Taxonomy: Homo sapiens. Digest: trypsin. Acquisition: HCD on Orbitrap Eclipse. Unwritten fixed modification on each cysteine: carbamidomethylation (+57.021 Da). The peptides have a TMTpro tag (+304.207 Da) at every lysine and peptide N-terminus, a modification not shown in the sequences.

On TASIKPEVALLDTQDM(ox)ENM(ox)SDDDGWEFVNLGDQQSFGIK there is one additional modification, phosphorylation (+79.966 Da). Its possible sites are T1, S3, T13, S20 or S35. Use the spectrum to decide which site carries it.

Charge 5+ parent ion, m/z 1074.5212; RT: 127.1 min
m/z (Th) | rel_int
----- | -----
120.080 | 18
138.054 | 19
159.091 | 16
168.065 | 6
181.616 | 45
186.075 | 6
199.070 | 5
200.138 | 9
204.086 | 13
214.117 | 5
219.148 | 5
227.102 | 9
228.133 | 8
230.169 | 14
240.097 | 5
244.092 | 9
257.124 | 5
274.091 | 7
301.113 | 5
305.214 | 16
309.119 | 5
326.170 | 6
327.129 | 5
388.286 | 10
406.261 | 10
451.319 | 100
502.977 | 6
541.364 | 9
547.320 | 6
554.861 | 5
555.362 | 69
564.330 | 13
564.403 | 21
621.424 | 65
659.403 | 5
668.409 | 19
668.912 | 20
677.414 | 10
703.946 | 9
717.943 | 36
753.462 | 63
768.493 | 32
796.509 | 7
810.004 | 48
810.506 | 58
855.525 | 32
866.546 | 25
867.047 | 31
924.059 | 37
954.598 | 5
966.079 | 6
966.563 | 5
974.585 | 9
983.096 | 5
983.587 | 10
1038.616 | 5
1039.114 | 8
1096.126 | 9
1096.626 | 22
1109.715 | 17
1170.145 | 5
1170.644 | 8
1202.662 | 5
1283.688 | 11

S20 is the site: TASIKPEVALLDTQDM(ox)ENM(ox)S(ph)DDDGWEFVNLGDQQSFGIK. The site that agrees with b13++ at 974.585, b14++ at 1038.616 and b15++ at 1096.126 is S20 and not T13. The modification must be on S20, not on S35, to fit y5 at 855.525, y6 at 983.587 and y9 at 1283.688. The ions b5++ at 555.362, b9++ at 753.462 and b10++ at 810.004 fit S20 and not S3.

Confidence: almost certain, 98%
Matched peaks:
451.319 → y1
555.362 → b5++
621.424 → y3
753.462 → b9++
810.506 → b10++ 13C
810.004 → b10++
924.059 → b12++
717.943 → b8++
768.493 → y4
855.525 → y5
867.047 → b11++ 13C
866.546 → b11++
1096.626 → b15++ 13C
564.403 → y2
668.912 → b7++ 13C
668.409 → b7++
120.080 → F immonium
1109.715 → b5
159.091 → W immonium
305.214 → intact tag
564.330 → b3
1283.688 → y9
983.587 → y6
677.414 → b4
406.261 → b1
200.138 → internal NL-CO
974.585 → b13++
1096.126 → b15++
227.102 → internal PE
244.092 → internal QD
228.133 → internal NL
1039.114 → b14++ 13C
547.320 → y7-H2O++
326.170 → internal PEV
659.403 → b4-H2O
966.563 → y6-NH3
301.113 → internal GDQ
1038.616 → b14++
214.117 → internal VN
257.124 → internal QQ